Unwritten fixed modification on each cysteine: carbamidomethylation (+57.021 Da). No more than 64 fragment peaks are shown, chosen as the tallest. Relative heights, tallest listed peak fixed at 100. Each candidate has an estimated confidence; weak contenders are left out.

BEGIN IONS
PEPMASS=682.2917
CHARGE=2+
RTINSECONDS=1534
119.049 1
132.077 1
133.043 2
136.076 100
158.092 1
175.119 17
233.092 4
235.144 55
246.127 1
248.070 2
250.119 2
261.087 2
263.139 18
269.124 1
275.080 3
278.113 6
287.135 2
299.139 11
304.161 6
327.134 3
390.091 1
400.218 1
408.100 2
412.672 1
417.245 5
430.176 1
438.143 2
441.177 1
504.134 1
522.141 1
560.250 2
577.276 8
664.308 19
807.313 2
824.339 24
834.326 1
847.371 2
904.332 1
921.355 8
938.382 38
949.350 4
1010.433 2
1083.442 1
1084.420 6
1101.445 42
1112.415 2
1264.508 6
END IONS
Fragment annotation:
y1+ 175.119
y2+ 304.161
y3+ 417.245
y4+ 577.276
y5+ 664.308
y6+ 824.339
y6++ 412.672
y7+ 938.382
y8+ 1101.445
y9+ 1264.508
b2+ 263.139
y1-NH3+ 158.092
y2-NH3+ 287.135
y3-NH3+ 400.218
y4-NH3+ 560.250
y6-NH3+ 807.313
y7-NH3+ 921.355
y8-H2O+ 1083.442
y8-NH3+ 1084.420
a2+ 235.144
internal-CS 248.070
internal-YN-CO 250.119
internal-NC 275.080
internal-YN 278.113
internal-YY-CO 299.139
internal-YY 327.134
internal-CSC-H2O 390.091
internal-CSC 408.100
internal-YNC 438.143
internal-YYN 441.177
internal-NCSC 522.141
imm(C(cam)) 133.043
imm(Y) 136.076
Likeliest peptide: VYYNCSCIER
Confidence in the match: confident
Modifications: only the fixed ones; Theoretical neutral mass: 1362.5697 Da; Matched intensity: 94%; Bonds covered: 9 of 9; Stretches of unproven order: none

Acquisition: Experimental condition: run type: standard. Peptides were fragmented with HCD. Source: synthetic peptides.